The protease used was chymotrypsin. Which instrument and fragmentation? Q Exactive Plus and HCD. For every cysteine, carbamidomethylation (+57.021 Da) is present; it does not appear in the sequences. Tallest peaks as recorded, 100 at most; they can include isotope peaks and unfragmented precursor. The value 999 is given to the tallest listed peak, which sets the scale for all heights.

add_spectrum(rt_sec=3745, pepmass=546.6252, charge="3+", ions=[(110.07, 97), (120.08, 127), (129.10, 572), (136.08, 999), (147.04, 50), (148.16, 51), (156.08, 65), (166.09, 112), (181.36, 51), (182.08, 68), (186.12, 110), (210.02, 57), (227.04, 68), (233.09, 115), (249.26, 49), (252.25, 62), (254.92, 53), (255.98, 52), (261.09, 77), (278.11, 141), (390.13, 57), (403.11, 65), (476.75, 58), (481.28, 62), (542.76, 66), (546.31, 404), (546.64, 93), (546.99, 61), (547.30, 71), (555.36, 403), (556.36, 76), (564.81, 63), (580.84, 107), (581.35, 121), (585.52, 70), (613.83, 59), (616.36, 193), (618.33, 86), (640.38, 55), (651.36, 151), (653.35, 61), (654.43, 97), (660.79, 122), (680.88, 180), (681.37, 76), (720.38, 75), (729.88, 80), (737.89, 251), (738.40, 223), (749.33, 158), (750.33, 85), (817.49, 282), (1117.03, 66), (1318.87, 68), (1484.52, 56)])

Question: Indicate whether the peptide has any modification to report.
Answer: None.

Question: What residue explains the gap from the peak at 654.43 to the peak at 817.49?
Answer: A gap of 163.06 fits tyrosine (Y), residue mass 163.06.

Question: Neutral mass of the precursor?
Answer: Using (m/z − 1.00728) × 3, the mass is 1636.854 Da.

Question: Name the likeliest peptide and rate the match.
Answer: YNEATGGKYVPRAVL - 99%

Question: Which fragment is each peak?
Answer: 555.36 -> y5; 654.43 -> y6; 817.49 -> y7; 580.84 -> y11²⁺; 616.36 -> y12²⁺; 680.88 -> y13²⁺; 737.89 -> y14²⁺; 278.11 -> b2; 261.09 -> b2-NH3; 390.13 -> b3-NH3; 186.12 -> int. GK; 136.08 -> imm(Y); 556.36 -> y5 iso1; 581.35 -> y11²⁺ iso1; 738.40 -> y14²⁺ iso1

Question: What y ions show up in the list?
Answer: y5, y6, y7, y11, y12, y13 and y14.